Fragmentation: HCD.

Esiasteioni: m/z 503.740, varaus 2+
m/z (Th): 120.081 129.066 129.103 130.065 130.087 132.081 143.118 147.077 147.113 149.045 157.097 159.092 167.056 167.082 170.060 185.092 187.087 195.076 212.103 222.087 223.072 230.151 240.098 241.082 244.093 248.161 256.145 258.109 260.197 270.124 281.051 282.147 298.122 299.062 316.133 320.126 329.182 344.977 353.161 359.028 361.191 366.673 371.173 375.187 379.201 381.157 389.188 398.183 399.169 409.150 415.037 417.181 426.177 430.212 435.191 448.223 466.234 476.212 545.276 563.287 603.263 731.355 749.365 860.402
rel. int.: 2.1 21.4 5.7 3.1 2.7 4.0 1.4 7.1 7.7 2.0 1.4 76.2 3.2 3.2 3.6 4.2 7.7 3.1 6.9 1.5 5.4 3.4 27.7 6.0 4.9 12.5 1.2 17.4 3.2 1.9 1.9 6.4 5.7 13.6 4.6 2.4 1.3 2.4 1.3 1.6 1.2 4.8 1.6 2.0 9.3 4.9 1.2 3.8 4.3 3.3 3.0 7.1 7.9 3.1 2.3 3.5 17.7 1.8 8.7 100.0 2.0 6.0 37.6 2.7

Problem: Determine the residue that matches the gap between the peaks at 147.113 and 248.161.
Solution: Spacing 101.048 -> threonine (T), residue mass 101.048.

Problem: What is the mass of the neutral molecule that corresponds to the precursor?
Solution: By the relation M = (m/z − 1.00728) × 2, M is 1005.465 Da.

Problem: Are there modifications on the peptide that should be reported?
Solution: No.

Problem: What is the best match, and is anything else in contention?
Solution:
* EQWPSMTK | 99%

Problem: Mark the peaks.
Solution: 129.10 [y1-H2O] | 130.09 [y1-NH3] | 147.11 [y1] | 157.10 [internal-PS-CO] | 159.09 [imm W] | 167.08 [internal-PS-H2O] | 185.09 [internal-PS] | 230.15 [y2-H2O] | 240.10 [b2-H2O] | 241.08 [b2-NH3] | 248.16 [y2] | 258.11 [b2] | 282.15 [y5^2+] | 298.12 [internal-PSM-H2O] | 316.13 [internal-PSM] | 320.13 [internal-SMT] | 353.16 [internal-WPS-H2O] | 361.19 [y3-H2O] | 366.67 [y6-NH3^2+] | 371.17 [internal-WPS] | 375.19 [y6^2+] | 379.20 [y3] | 417.18 [internal-PSMT] | 426.18 [b3-H2O] | 430.21 [y7-H2O^2+] | 448.22 [y4-H2O] | 466.23 [y4] | 545.28 [y5-H2O] | 563.29 [y5] | 731.36 [y6-H2O] | 749.37 [y6] | 860.40 [y7-NH3]